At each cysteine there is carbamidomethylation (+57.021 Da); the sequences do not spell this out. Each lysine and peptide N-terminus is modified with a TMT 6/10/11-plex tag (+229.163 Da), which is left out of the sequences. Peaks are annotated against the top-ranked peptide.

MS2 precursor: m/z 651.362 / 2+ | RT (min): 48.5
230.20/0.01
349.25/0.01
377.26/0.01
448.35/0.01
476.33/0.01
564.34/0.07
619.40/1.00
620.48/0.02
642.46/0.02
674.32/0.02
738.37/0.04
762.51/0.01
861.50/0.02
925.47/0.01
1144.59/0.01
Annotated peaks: y3+ +TSK at 564.34, b1+ +F at 377.26, b2+ +V at 476.33, b4+ +M[Oxidation]D at 738.37, a1+ at 349.25, a2+ at 448.35
Shortlist: {"FVM[Oxidation]DTSK": "highly likely, 90%"}
PTMs: oxidation on M3
Intensity explained: 13%
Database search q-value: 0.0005
Organism: Homo sapiens
Neutral mass: 1300.709 Da

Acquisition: The specimen is from Homo sapiens. Sample details: fraction: 18. Protease: trypsin. MS instrument: Orbitrap Fusion Lumos | fragmentation: CID. Low-resolution MS/MS; allow 0.5 m/z on fragment masses.